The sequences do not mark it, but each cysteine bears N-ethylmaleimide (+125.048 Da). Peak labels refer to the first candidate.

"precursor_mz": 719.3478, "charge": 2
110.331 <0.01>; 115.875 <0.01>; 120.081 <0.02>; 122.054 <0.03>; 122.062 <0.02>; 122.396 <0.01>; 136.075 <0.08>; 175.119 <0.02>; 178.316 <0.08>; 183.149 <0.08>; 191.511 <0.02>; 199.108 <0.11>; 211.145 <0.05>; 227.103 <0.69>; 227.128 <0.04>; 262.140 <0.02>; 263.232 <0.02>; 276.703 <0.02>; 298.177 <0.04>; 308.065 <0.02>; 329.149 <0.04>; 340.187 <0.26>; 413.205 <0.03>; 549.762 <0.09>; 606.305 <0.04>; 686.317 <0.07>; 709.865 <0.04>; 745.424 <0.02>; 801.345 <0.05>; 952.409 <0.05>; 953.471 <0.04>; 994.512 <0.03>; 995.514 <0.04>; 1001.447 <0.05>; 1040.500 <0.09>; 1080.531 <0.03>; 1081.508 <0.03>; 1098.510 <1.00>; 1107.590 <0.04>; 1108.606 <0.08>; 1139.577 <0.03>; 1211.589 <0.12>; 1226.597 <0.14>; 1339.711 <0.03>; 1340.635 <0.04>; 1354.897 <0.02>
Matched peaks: 262.140 [y2 +DK] | 686.317 [y5 +NFY] | 801.345 [y6 +D] | 1001.447 [y8 +SL] | 1098.510 [y9 +P] | 549.762 [y9 2+] | 1211.589 [y10 +I] | 606.305 [y10 2+] | 1340.635 [y11 +E] | 227.103 [b2 +PE] | 340.187 [b3 +I] | 199.108 [a2] | 183.149 [internal-IP-CO] | 211.145 [internal-IP] | 298.177 [internal-IPS] | 413.205 [internal-PSLD] | 120.081 [immonium F] | 136.075 [immonium Y]
ID: PEIPSLDNFYDK
Reliability: 99%
Modified residues: none; Elemental formula: C66H96N14O22; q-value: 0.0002; Observed mass: 1436.681 Da

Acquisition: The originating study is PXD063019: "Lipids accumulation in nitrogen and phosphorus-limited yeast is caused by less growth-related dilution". The study covers Yarrowia lipolytica and Rhodotorula toruloides. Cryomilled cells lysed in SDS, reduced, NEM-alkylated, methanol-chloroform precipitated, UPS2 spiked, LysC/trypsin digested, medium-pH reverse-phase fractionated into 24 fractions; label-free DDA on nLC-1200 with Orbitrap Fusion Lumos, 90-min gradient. Experimental condition: strain: IFO0880; material: cells; method: label-free data-dependent acquisition, Orbitrap Fusion Lumos. Proteins were cut into peptides with trypsin. Spectra were acquired by HCD fragmentation.